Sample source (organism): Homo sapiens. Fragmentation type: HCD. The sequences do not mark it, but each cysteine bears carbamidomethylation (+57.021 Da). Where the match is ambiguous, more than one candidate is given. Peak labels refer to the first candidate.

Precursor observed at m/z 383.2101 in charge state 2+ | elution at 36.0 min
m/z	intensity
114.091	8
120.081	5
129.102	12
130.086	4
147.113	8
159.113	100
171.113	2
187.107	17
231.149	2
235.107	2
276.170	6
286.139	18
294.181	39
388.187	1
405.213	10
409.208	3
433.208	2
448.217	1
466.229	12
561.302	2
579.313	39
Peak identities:
m/z 147.113: y1 +K
m/z 294.181: y2 +F
m/z 409.208: y3 +D
m/z 466.229: y4 +G
m/z 579.313: y5 +L
m/z 187.107: b2 +SV
m/z 129.102: y1-H2O
m/z 130.086: y1-NH3
m/z 276.170: y2-H2O
m/z 448.217: y4-H2O
m/z 561.302: y5-H2O
m/z 159.113: a2
m/z 171.113: int(LG)
m/z 286.139: int(LGD)
m/z 433.208: int(LGDF)
m/z 120.081: immonium F
Shortlist: {"SVLGDFK": "99%"}
Precursor mass error: -1.6 ppm; Bonds covered: 5 of 6; From protein: Glycine N-methyltransferase (GNMT, Q14749); Protein positions: 268-274; Organism: Homo sapiens; Measured neutral mass: 764.406 Da; Order not shown by the fragments: S1-V2